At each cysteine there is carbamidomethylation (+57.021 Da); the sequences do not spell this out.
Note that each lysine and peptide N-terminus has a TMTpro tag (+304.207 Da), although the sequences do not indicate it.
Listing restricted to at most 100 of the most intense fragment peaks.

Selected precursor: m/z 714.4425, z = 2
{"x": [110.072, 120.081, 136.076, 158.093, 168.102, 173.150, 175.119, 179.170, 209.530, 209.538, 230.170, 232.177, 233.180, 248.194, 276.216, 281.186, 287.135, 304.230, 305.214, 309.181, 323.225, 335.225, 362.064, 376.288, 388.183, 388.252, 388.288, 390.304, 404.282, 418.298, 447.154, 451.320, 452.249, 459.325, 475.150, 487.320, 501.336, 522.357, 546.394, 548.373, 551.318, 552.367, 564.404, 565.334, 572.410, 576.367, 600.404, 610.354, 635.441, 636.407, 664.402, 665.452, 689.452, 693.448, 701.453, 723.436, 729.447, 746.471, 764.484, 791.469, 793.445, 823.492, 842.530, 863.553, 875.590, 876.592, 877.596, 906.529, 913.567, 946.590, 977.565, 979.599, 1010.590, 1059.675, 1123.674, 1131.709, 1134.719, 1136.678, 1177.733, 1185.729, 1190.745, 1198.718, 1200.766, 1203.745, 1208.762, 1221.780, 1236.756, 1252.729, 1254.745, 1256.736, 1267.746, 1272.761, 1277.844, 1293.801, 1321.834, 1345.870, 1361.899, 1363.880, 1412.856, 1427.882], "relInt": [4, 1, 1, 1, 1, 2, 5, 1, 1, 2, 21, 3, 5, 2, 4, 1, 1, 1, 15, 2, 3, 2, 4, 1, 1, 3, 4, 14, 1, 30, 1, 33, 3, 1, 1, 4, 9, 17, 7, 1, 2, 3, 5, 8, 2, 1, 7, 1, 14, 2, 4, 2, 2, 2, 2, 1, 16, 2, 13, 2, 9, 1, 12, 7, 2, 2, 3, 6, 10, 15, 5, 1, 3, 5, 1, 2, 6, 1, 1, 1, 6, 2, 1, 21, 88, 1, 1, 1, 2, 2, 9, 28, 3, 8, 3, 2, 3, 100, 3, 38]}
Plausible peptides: {"LM(ox)VELAK": "99%"}
Modified residues: oxidation on M2; Precursor mass error: -0.7 ppm; Intensity explained: 40%; Bond coverage: 6 of 6; Protein: T-complex protein 1 subunit epsilon (CCT5, A0A9F2N5K7); Position in protein: 90-96; Precursor neutral mass: 1426.870 Da; Residues whose order the peaks leave open: none
Fragment matches: precursor 1427.882, y1 451.320, b1 418.298, y2 522.357, b4-64 729.447, y6-64 946.590, cleaved tag 305.214, a1 390.304, y3 635.441, y4 764.484, b5-64 842.530, b6-64 913.567, b2-64 501.336, b4 793.445, b2 565.334, b3-64 600.404, y5 863.553, b5 906.529, b6 977.565, b3 664.402, y6 1010.590, a3 636.407, y4-18 746.471

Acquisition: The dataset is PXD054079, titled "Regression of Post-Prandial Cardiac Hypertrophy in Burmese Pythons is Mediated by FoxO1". organism=Python bivittatus. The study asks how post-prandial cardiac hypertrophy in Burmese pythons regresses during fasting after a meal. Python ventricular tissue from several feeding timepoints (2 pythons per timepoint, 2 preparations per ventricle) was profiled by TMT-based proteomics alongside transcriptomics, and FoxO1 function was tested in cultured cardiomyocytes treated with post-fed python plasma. Experimental condition: material: heart ventricle tissue; mixed: pooled feeding timepoints (TMT multiplex). Protease for the digest: trypsin. Acquisition was done on Q Exactive HF-X. Fragments with a clear isotope pattern were recalculated as singly charged ions.